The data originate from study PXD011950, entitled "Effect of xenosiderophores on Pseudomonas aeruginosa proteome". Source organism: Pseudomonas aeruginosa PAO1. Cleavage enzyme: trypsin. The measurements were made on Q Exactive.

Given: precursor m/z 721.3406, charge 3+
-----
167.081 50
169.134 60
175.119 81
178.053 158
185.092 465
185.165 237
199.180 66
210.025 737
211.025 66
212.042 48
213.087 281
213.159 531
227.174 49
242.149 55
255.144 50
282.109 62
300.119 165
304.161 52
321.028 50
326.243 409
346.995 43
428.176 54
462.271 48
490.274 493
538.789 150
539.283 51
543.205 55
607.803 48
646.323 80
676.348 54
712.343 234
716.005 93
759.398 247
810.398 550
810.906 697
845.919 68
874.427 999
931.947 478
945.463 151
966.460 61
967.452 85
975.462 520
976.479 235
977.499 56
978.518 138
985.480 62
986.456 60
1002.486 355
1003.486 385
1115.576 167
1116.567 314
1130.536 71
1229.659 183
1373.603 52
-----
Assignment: DPSN[Deamidated]GAPVMTDRFPADFAPR
Reliability: 99%
Theoretical neutral mass: 2160.9899 Da; Intensity explained: 50%; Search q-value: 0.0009; Neutral mass: 2161.000 Da
Annotated peaks: y1+ = 175.119, a2+ = 185.092, b2+ = 213.087, y2-NH3+ = 255.144, b3-H2O+ = 282.109, b3+ = 300.119, int PSN[Deamidated]GA = 428.176, y4+ = 490.274, y9++ = 538.789, b6+ = 543.205, y6+ = 676.348, y12++ = 712.343, y14++ = 810.398, y14++ isotope = 810.906, y15++ = 845.919, y16++ = 874.427, y17++ = 931.947, y18-H2O++ = 966.460, y18++ = 975.462